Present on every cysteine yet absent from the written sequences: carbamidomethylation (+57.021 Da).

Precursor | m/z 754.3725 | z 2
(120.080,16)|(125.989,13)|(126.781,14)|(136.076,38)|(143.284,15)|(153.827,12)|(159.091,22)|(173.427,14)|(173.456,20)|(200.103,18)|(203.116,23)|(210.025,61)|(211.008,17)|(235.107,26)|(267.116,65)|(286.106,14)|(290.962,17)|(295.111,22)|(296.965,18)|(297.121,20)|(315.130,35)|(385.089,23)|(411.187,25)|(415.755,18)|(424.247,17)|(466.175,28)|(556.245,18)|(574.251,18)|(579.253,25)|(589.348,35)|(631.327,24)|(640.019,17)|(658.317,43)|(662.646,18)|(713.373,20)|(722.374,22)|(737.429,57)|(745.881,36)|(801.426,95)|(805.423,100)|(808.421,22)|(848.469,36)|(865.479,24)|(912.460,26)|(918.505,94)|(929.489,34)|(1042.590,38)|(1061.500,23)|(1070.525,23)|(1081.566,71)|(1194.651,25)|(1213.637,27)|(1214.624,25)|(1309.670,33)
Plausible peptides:
1. M[Oxidation]FGNLQGLTM[Oxidation]HVK [strong, 90%]
Modified residues: oxidation on M1 and oxidation on M10
Explained intensity: 29%
Bonds covered: 5 of 12
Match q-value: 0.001
Neutral mass: 1506.730 Da
Residues the ladder does not order: M1-F2, G3-N4, G7-L8, T9-K13
Peak assignments:
immonium F 120.080
a2 267.116
b2 295.111
b4 466.175
b5 579.253
y5 631.327
precursor-CH4SO²⁺ 722.374
y7-CH4SO 737.429
y7 801.426
y8-NH3 912.460
y8 929.489
y9 1042.590
y11 1213.637

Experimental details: The proteins had been digested by trypsin. Mass spectrometer Orbitrap Fusion, fragmentation HCD.